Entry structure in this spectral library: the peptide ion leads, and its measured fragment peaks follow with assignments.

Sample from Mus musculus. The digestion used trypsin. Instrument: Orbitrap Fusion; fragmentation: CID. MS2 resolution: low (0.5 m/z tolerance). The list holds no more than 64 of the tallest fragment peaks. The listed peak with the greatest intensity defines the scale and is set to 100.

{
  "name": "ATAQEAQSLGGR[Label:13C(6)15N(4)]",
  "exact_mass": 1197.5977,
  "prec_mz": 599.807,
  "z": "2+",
  "masses": [299.27, 328.26, 355.09, 357.37, 429.90, 456.14, 456.95, 499.54, 501.22, 503.09, 505.06, 513.86, 518.94, 521.16, 526.08, 547.04, 547.96, 553.34, 559.44, 560.48, 563.32, 564.26, 565.44, 571.24, 573.01, 573.73, 576.44, 577.21, 578.28, 580.29, 581.56, 582.58, 585.13, 587.70, 588.61, 589.44, 590.59, 591.32, 593.48, 594.29, 608.11, 627.43, 645.34, 698.44, 700.31, 720.13, 734.98, 736.02, 755.35, 784.62, 787.42, 807.61, 825.60, 827.50, 846.63, 882.54, 900.45, 911.69, 912.71, 913.58, 957.54, 981.88, 1026.63, 1044.59],
  "heights": [15, 7, 8, 7, 6, 9, 43, 17, 14, 6, 10, 18, 8, 20, 11, 36, 6, 7, 9, 8, 10, 19, 13, 11, 12, 13, 20, 8, 36, 9, 53, 60, 35, 32, 13, 11, 100, 23, 13, 7, 7, 12, 7, 10, 10, 8, 17, 9, 10, 10, 9, 8, 18, 11, 7, 11, 18, 10, 34, 6, 13, 7, 9, 16],
  "ion": ["y3", "", "b4-NH3", "", "", "", "", "y5", "b5", "", "", "y10++", "", "", "", "", "", "", "", "", "", "", "", "", "", "", "", "", "", "", "", "", "", "", "", "", "p-H2O++", "", "", "", "", "y6", "", "y7", "b7", "", "", "", "", "", "b8", "", "", "y8", "", "b9-H2O", "b9", "", "", "", "b10", "", "y10", ""]
}
Posterior probability: 99%

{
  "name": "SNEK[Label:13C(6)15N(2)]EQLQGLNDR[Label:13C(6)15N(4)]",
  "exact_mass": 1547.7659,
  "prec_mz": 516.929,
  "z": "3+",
  "masses": [251.10, 313.21, 347.82, 373.44, 377.45, 378.72, 405.37, 413.38, 414.31, 419.43, 421.50, 429.36, 444.90, 458.90, 464.30, 468.29, 474.63, 481.32, 482.18, 483.42, 485.99, 490.38, 494.39, 495.52, 498.02, 499.15, 500.05, 505.31, 506.24, 507.66, 508.48, 510.23, 511.16, 522.35, 527.28, 533.37, 559.58, 568.79, 575.38, 576.42, 584.36, 585.37, 609.68, 610.39, 646.48, 653.69, 665.83, 674.62, 675.55, 695.42, 712.45, 713.34, 724.41, 725.49, 753.36, 754.36, 818.39, 820.57, 831.47, 832.53, 834.39, 835.46, 837.35, 858.41],
  "heights": [12, 12, 15, 16, 9, 10, 15, 14, 20, 22, 9, 11, 10, 32, 16, 9, 29, 10, 24, 69, 10, 31, 15, 20, 10, 58, 15, 23, 17, 67, 56, 16, 24, 10, 10, 13, 10, 11, 14, 9, 100, 20, 32, 23, 10, 11, 13, 75, 11, 10, 44, 11, 26, 9, 18, 13, 11, 10, 13, 9, 59, 28, 16, 9],
  "ion": ["", "b3-H2O", "", "", "", "", "", "y7++", "y3", "b7++", "", "", "", "", "", "", "", "", "", "b8++", "", "", "", "", "", "", "", "", "", "", "", "", "", "", "y4", "", "", "", "", "", "y5", "y5 M+1", "y10++", "", "", "", "", "y11++", "", "", "y6", "y6 M+1", "b6", "b6 M+1", "", "", "", "", "", "", "", "", "", ""]
}
Posterior probability: 99%